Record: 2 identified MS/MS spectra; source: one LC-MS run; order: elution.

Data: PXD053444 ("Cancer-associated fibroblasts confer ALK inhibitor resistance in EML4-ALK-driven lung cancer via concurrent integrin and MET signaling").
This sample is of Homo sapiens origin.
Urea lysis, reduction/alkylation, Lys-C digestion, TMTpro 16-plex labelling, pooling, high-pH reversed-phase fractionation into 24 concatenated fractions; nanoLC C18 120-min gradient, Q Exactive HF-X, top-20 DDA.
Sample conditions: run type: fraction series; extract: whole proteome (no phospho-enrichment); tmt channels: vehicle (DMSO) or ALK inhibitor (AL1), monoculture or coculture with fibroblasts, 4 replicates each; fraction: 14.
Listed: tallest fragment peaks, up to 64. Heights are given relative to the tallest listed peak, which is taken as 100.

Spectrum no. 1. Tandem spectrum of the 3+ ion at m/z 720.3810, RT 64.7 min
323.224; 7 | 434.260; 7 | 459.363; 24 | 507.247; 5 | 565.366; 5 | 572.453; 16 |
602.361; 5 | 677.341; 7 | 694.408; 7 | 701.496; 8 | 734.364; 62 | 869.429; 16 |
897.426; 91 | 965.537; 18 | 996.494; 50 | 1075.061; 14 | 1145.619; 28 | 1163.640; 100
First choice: (tmtpro)-EGGEGYVPTSYLRVTLN (confidence 90%)
Matched intensity: 82%
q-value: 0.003
Species: Homo sapiens
Stretches of unproven order: G2-E4, P8-T9, S10-L12, R13-N17
Fragment ions: y5 (602.361); y8 (965.537); y10 (1163.640); b1 (434.260); b4 (677.341); b5 (734.364); b6 (897.426); b7 (996.494); y10-H2O (1145.619); a6 (869.429)

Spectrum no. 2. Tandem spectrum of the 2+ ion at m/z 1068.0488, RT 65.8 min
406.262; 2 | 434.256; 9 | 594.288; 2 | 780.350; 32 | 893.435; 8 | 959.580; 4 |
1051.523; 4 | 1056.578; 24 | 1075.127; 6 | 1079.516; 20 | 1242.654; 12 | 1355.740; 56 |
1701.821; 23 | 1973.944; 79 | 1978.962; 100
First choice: (tmtpro)-EC(cam)ADLWPRIASNAGSIA (confidence 90%)
Matched intensity: 50%
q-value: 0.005
Species: Homo sapiens
Stretches of unproven order: A3-D4, P7-A17
Fragment ions: y11 (1056.578); y12 (1242.654); y13 (1355.740); y16 (1701.821); b1 (434.256); b2 (594.288); b4 (780.350); b5 (893.435); b6 (1079.516); a1 (406.262); a6 (1051.523)